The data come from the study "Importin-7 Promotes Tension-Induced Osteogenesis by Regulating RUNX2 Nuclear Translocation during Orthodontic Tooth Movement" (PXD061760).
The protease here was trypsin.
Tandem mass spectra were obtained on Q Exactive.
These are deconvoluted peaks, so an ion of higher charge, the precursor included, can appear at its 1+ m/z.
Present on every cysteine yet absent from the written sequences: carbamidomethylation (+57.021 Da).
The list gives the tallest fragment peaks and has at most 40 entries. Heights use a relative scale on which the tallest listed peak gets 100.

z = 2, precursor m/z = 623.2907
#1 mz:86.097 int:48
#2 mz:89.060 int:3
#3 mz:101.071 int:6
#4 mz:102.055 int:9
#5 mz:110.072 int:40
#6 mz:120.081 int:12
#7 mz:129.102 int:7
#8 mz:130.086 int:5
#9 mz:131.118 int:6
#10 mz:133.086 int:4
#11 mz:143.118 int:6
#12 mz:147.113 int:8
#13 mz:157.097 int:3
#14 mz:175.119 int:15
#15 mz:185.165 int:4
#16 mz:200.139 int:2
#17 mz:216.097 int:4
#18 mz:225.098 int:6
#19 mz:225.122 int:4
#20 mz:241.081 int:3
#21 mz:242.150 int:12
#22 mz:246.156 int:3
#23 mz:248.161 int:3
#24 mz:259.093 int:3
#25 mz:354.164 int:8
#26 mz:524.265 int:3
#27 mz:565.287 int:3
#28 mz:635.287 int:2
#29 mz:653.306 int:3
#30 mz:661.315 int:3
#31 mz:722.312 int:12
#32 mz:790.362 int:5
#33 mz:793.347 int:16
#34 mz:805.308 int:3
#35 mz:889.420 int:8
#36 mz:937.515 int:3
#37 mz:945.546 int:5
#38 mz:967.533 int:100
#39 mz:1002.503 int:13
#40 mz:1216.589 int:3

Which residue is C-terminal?
Arginine (R).

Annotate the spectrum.
y1: 175.119
y2: 246.156
y5: 635.287
y6: 722.312
y7: 793.347
b2: 241.081
b3: 354.164
b5: 524.265
immonium L/I: 86.097
immonium Q: 101.071
immonium E: 102.055

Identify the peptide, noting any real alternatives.
(pyro)-QELVASMEEAR (99%)

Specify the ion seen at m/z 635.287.
m/z 635.287 corresponds to y5, i.e. the last 5 residues (MEEAR), charge 1+.

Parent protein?
Plectin (Plec, P30427), residues 2686 to 2696 (not unique: other genes encoding it, 1).